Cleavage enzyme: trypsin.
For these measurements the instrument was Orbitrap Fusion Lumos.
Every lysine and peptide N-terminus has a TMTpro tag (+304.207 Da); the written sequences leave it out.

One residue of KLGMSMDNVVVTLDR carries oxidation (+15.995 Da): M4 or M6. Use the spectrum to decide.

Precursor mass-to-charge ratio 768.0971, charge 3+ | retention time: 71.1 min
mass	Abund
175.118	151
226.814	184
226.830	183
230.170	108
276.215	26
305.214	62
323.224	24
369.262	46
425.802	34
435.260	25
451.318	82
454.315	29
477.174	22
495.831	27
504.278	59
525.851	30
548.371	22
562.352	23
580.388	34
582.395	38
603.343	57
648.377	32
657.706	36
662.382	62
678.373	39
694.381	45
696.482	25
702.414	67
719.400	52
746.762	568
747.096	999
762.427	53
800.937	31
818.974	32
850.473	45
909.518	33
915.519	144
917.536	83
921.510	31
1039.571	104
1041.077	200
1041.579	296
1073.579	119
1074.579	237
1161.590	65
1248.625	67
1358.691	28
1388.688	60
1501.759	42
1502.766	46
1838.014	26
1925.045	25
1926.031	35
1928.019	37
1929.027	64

The modification lies on M4, hence KLGM[Oxidation]SMDNVVVTLDR. y10 at 1161.590 and y11 at 1248.625: consistent with M4, not with M6.

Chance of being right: 0.99
Peak labels: 175.118 = y1, 305.214 = cleaved tag, 369.262 = b1²⁺, 425.802 = b2²⁺, 454.315 = b3²⁺, 504.278 = y4, 603.343 = y5, 694.381 = b7²⁺, 702.414 = y6, 746.762 = prec-CH4SO³⁺, 747.096 = prec-CH4SO³⁺ M+1, 762.427 = prec-NH3³⁺, 800.937 = b9²⁺, 850.473 = b10²⁺, 915.519 = y8, 1161.590 = y10, 1248.625 = y11, 1388.688 = y13-CH4SO, 1501.759 = y14-CH4SO, 1502.766 = y14-CH4SO M+1